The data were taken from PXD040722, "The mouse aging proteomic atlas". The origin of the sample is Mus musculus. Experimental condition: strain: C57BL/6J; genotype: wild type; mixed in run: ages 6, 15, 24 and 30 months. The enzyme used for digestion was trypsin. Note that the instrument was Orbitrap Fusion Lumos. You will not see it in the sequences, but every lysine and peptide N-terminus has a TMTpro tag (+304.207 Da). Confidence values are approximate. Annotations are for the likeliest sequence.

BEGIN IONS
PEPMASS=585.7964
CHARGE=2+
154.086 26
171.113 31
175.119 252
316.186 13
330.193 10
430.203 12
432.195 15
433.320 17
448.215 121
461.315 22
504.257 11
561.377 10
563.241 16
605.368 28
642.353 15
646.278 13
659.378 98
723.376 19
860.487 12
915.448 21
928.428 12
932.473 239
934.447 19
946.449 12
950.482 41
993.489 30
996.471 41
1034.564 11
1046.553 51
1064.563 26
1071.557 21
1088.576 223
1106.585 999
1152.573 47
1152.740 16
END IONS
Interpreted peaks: y1 +R at 175.119, y4 +ASD at 448.215, y5 +D at 563.241, b1 +R at 461.315, b3 +M[+15.9949]D at 723.376, b6 +ASD at 996.471, y4-H2O at 430.203, y6-CH4SO at 646.278, b3-CH4SO at 659.378, b6-CH4SO at 932.473, a1 at 433.320
Ranked matches: {"RM[+15.9949]DASDR": "confident"}
Monoisotopic mass: 1169.5784 Da; Precursor error: -0.1 ppm; Share of listed intensity explained: 33%; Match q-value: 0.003; From protein: Aldehyde dehydrogenase, mitochondrial (Aldh2, P47738); Protein's organism: Mus musculus; Order not shown by the fragments: A4-D6